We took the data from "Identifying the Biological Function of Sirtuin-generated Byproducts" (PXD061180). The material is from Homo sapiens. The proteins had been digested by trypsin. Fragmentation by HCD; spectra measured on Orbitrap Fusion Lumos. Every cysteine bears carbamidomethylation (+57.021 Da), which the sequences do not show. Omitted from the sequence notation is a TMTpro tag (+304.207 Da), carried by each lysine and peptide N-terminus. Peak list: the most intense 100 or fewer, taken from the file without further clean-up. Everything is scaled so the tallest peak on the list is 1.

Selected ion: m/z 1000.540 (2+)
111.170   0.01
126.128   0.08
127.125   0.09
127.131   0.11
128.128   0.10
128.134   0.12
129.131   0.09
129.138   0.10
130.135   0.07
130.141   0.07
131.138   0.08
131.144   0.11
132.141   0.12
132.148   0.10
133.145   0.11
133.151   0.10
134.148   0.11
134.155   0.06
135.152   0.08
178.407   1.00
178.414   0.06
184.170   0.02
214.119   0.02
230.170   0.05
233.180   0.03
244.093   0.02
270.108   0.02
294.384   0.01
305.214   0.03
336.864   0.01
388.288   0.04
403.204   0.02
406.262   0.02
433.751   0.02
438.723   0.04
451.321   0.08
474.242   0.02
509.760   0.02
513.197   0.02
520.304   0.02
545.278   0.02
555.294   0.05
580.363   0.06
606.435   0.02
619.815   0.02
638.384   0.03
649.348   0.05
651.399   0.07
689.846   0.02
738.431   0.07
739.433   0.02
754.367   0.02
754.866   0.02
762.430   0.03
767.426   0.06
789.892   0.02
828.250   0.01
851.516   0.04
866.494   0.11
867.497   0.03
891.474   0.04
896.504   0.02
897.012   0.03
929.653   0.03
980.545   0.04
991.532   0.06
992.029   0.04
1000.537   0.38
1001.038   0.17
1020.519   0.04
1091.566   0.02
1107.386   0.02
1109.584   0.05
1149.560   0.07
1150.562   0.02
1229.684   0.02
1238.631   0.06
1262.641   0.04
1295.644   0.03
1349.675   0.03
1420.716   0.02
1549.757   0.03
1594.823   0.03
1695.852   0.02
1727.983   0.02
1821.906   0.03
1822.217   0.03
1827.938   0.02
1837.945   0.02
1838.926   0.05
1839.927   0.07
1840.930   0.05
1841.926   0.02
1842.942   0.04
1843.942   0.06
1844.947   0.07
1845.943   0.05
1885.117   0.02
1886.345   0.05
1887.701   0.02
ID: TNELEEELSAEK - 99%
PTMs: only the fixed ones
Chemical formula: C73[13C]14H144N16[15N]4O32
Share of listed intensity explained: 54%
Bonds covered: 11 of 11
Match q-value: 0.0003
Peak labels: 126.13 is reporter ion, 127.13 is reporter ion, 127.13 is reporter ion, 128.13 is reporter ion, 128.13 is reporter ion, 129.13 is reporter ion, 129.14 is reporter ion, 130.14 is reporter ion, 130.14 is reporter ion, 131.14 is reporter ion, 131.14 is reporter ion, 132.14 is reporter ion, 132.15 is reporter ion, 133.15 is reporter ion, 133.15 is reporter ion, 134.15 is reporter ion, 134.16 is reporter ion, 135.15 is reporter ion, 305.21 is intact tag, 406.26 is b1, 451.32 is y1, 520.30 is b2, 580.36 is y2, 649.35 is b3, 651.40 is y3, 738.43 is y4, 739.43 is y4 isotope, 762.43 is b4, 851.52 is y5, 891.47 is b5, 991.53 is precursor-H2O++, 992.03 is precursor-H2O++ isotope, 1000.54 is precursor++, 1001.04 is precursor++ isotope, 1020.52 is b6, 1149.56 is b7, 1150.56 is b7 isotope, 1238.63 is y8, 1262.64 is b8, 1349.68 is b9, 1420.72 is b10, 1549.76 is b11, 1594.82 is y11